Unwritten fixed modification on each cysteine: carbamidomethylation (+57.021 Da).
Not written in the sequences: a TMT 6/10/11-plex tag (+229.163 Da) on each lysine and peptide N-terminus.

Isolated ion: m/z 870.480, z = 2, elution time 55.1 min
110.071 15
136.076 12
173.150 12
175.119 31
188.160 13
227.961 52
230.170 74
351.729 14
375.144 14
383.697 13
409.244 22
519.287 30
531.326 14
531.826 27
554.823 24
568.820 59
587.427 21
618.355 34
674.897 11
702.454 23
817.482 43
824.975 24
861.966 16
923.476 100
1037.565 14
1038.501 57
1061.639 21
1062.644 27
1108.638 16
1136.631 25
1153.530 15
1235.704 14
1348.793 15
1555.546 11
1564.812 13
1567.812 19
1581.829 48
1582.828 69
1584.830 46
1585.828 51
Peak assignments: y1 175.119, y8 923.476, y9 1038.501, y10 1153.530, b1 587.427, b2 702.454, b3 817.482, b5 1037.565, b5²⁺ 519.287, b6 1136.631, b6²⁺ 568.820, b7 1235.704, b7²⁺ 618.355, b8 1348.793, b8²⁺ 674.897, y3-NH3 375.144, a6 1108.638, precursor-NH3²⁺ 861.966, imm(Y) 136.076, intact tag 230.170
Peptide call: KDDYGVVLGCR, 0.99
Formula: C70[13C]8H128N18[15N]2O22S
Intensity explained: 54%
Bond coverage: 8 of 10
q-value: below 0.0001

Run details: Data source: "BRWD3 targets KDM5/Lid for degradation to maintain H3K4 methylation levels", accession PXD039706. Sample source (organism): Drosophila melanogaster. Conditions of this sample: material: embryos; time: 18-24 h after egg laying; extract: anti-HA immunoprecipitation; mixed conditions: BRWD3-HA IP and Oregon-R control IP, 3 replicates each. The proteins had been digested by trypsin. Instrument: Orbitrap Fusion, HCD.